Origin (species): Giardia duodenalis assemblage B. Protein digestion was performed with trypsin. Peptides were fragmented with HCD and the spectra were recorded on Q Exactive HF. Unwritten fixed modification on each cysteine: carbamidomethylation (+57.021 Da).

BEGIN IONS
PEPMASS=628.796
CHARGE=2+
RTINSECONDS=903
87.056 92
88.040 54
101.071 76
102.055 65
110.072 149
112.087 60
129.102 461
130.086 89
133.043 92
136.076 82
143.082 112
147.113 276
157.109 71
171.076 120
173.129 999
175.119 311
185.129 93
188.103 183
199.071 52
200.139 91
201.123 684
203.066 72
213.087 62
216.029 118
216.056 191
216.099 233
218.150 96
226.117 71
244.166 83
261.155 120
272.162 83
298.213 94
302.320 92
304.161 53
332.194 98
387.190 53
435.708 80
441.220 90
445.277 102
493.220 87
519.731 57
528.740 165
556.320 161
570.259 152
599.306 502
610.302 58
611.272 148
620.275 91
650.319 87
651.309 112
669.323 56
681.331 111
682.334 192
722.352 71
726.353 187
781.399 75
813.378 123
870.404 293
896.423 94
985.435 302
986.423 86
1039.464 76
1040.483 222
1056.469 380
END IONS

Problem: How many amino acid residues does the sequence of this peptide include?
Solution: 12 residues long.

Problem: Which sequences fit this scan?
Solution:
1. SLADGSGVEHER: very strong

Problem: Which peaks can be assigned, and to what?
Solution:
| m/z | ion |
|---|---|
| 88.040 | Imm-D |
| 102.055 | Imm-E |
| 110.072 | Imm-H |
| 112.087 | Imm-R-NH3 |
| 157.109 | y1-H2O |
| 173.129 | a2 |
| 175.119 | y1 |
| 185.129 | int. LA |
| 201.123 | b2 |
| 244.166 | a3 |
| 272.162 | b3 |
| 304.161 | y2 |
| 387.190 | b4 |
| 435.708 | y8^2 |
| 441.220 | y3 |
| 493.220 | y9^2 |
| 519.731 | y10-H2O^2 |
| 528.740 | y10^2 |
| 570.259 | y4 |
| 620.275 | parent-NH3^2 |
| 669.323 | y5 |
| 726.353 | y6 |
| 813.378 | y7 |
| 870.404 | y8 |
| 985.435 | y9 |
| 1056.469 | y10 |

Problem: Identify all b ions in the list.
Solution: b2, b3 and b4.

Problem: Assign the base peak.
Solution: Ion: a2. m/z: 173.129. Corresponds to the first 2 residues (SL), charge 1+, minus CO.

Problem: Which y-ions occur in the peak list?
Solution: y1, y2, y3, y4, y5, y6, y7, y8, y9 and y10.

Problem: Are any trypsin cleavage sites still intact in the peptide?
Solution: No.